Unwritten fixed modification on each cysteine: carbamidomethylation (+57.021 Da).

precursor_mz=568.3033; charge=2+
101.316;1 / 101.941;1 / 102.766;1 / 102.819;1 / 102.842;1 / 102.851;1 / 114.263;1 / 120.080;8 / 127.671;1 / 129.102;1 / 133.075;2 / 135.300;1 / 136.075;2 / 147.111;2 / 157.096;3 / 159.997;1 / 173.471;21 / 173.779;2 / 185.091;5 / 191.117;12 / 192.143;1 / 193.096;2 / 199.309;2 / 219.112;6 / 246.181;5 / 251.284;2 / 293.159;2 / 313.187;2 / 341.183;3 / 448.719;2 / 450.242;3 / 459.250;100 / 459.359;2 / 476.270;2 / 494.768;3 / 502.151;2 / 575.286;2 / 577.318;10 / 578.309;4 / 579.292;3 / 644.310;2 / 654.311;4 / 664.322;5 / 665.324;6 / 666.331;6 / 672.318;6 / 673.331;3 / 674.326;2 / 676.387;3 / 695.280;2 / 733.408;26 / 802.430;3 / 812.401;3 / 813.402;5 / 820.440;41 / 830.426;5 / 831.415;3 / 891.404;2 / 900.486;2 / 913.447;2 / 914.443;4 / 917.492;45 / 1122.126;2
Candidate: FAPSGVTTEVK (99%)
Chemical formula: C51H82N12O17
Intensity explained: 69%
Cleavages seen: 9 of 10
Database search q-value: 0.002
Precursor neutral mass: 1134.592 Da
Peak labels:
120.08	F immonium
129.10	y1-H2O
147.11	y1
157.10	int. GV
185.09	int. PS
191.12	a2
219.11	b2
246.18	y2
341.18	int. PSGV
450.24	y9-H2O(2+)
459.25	y9(2+)
476.27	y4
494.77	y10(2+)
577.32	y5
676.39	y6
733.41	y7
802.43	y8-H2O
820.44	y8
917.49	y9

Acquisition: Source species: Schizosaccharomyces japonicus. The sample: material: vegetative cells; genotype: parental strain (untagged); treatment: no bait (parental control); extract: streptavidin enrichment of biotinylated proteins. The digestion used trypsin. Fragment spectra were generated by HCD and measured on Orbitrap Fusion.